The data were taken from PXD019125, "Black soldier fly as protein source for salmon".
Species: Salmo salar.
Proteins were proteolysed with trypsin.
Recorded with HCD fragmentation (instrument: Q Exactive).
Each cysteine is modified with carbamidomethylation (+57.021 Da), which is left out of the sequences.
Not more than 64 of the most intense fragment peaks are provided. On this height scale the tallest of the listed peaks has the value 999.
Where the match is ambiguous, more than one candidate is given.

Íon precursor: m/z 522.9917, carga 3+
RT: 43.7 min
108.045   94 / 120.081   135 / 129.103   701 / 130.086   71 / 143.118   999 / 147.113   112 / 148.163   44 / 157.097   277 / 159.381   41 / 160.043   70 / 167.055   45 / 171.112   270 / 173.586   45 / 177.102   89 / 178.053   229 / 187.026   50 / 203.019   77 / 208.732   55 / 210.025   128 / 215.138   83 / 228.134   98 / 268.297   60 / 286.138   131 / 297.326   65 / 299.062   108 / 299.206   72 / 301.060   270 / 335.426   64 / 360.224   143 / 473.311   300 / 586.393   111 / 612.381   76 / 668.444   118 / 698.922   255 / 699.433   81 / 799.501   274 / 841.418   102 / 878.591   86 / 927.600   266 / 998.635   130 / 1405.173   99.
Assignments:
y1 147.11
y4 360.22
y5 473.31
y6 586.39
y8 799.50
y9 927.60
y10 998.64
y14 2+ 698.92
b2 171.11
b3 228.13
y1-H2O 129.10
y1-NH3 130.09
a2 143.12
int. GV 157.10
int. GVE 286.14
Peptide: GLGVEIAKNVILGGVK [0.99]
Mods: none | Formula: C71H127N19O20 | Theoretical neutral mass: 1565.9505 Da | Cleavages seen: 9 of 15 | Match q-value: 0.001 | Precursor neutral mass: 1565.953 Da | Order not shown by the fragments: G1-L2, V4-I6, N9-V10, G13-V15